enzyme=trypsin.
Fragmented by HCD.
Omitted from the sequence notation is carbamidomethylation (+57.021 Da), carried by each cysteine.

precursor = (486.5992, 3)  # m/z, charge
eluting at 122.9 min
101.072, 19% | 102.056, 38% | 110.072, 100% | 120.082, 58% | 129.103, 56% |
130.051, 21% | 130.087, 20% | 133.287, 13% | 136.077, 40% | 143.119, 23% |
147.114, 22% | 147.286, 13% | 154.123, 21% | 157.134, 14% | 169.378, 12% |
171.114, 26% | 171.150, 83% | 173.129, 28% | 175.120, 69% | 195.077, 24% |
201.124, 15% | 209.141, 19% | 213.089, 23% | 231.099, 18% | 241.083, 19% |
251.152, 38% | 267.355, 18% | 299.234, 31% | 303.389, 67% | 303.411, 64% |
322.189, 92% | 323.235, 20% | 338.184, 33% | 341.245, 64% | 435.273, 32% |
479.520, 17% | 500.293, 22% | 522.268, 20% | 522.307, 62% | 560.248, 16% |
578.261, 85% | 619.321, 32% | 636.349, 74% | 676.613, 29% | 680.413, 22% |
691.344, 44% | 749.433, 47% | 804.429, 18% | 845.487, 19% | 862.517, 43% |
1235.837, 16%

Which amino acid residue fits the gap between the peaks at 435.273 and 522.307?
The gap comes to 87.034. The residue that fits is serine (S), residue mass 87.032.

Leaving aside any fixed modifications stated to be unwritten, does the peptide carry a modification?
No reportable modification.

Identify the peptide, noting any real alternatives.
EETVHLLNSLFR
Assignment confidence: 0.99
Next best: n/a

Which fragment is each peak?
a1 102.056, immonium H 110.072, immonium F 120.082, internal TV-CO 173.129, y1 175.120, internal TV 201.124, a2 231.099, b2-H2O 241.083, internal HL 251.152, y2 322.189, internal TVH 338.184, y3 435.273, y8^2 500.293, y4 522.307, b5-H2O 578.261, y5-NH3 619.321, y5 636.349, b6-H2O 691.344, y6 749.433, b7-H2O 804.429, y7-NH3 845.487, y7 862.517

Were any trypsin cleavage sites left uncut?
None.

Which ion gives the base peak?
The m/z 110.072 peak is immonium H, meaning the immonium ion of histidine.